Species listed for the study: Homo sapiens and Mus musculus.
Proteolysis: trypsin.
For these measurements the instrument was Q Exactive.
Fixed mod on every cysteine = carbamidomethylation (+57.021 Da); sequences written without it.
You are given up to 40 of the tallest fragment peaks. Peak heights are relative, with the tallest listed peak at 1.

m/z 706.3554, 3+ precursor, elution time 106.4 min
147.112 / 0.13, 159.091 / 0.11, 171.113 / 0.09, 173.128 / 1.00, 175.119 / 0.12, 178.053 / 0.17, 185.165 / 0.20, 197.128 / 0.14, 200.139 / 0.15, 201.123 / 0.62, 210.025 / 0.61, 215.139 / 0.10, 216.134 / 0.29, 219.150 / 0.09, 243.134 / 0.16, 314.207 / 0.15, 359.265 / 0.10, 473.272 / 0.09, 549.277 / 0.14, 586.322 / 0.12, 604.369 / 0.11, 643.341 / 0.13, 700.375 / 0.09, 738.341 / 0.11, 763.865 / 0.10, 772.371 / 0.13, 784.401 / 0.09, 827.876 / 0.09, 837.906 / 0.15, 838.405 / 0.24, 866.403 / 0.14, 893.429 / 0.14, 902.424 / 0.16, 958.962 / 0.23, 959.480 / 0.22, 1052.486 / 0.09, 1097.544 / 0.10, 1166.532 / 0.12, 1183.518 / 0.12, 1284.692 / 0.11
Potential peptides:
* SLLEGQEDHYNNLSASKVL (highly likely, 90%)
PTMs: none | Calculated mass: 2116.0437 Da | Matched intensity: 50% | Cleavages seen: 6 of 18 | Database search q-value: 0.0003 | Species: Homo sapiens | Observed mass: 2116.044 Da | Stretches of unproven order: S1-L2, G5-Y10, N11-L13, S14-S16, K17-L19
Assigned peaks:
173.128: a2
201.123: b2
215.139: y4-NH3²⁺
216.134: int. SK
243.134: int. LE
314.207: b3
359.265: y3
473.272: y9²⁺
604.369: y6
827.876: b15-NH3²⁺
837.906: y15²⁺
838.405: y15²⁺+i
893.429: y16-H2O²⁺
902.424: y16²⁺
958.962: y17²⁺